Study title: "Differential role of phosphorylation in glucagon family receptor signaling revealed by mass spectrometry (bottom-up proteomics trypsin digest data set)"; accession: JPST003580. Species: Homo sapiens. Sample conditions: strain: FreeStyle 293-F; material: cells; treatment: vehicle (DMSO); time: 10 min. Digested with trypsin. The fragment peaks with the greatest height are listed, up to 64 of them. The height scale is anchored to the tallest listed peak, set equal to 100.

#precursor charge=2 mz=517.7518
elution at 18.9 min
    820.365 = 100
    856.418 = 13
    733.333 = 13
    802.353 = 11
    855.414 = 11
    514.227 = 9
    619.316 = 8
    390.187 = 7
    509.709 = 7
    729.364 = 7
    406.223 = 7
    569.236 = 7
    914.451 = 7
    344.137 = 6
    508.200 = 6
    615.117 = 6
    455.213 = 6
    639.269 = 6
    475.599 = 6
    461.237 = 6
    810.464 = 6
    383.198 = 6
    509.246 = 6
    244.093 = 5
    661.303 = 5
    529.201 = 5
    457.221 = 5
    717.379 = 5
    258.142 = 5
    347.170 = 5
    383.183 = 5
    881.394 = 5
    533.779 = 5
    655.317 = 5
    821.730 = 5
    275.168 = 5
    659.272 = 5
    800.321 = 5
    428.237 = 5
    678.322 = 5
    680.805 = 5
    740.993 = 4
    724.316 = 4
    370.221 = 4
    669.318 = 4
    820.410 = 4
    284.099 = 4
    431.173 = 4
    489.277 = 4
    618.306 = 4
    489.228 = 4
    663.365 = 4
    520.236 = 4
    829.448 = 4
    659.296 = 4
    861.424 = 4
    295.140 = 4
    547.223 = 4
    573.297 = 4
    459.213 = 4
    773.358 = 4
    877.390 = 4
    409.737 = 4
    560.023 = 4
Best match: TLSDVEDQK
Chance of being right: 99%
Other contenders: n/a
Monoisotopic mass: 1033.4928 Da
Matched intensity: 32%
Cleavages seen: 4 of 8
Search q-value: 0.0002
Source protein: E3 ubiquitin-protein ligase UBR4 (UBR4, Q5T4S7)
Species: Homo sapiens
Neutral mass: 1033.489 Da
Marked peaks:
y7	820.365
y6	733.333
y7-H2O	802.353
prec-NH3^2+	509.246
y2-NH3	258.142
y2	275.168
y5	618.306